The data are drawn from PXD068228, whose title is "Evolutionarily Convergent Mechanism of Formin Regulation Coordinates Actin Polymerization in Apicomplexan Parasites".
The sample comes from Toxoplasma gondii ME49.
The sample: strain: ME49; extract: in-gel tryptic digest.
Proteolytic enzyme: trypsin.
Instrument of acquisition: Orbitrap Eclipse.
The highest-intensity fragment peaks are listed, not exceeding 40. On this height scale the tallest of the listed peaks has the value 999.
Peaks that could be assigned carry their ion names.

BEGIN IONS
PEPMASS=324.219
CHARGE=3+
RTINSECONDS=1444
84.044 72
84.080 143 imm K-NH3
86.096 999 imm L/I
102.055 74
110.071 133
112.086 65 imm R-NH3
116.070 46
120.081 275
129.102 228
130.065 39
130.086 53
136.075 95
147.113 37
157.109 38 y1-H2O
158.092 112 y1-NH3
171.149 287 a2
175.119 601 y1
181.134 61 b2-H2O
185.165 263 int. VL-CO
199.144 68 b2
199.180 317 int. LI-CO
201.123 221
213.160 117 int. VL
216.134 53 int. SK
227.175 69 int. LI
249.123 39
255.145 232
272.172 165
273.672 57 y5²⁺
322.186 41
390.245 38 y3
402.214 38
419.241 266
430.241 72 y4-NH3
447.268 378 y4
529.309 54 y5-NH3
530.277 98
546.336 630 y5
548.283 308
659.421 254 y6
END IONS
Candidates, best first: {"VVLIVGSKR": 0.99}
PTMs: none
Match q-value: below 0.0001
Neutral mass: 969.635 Da
Stretches of unproven order: S7-K8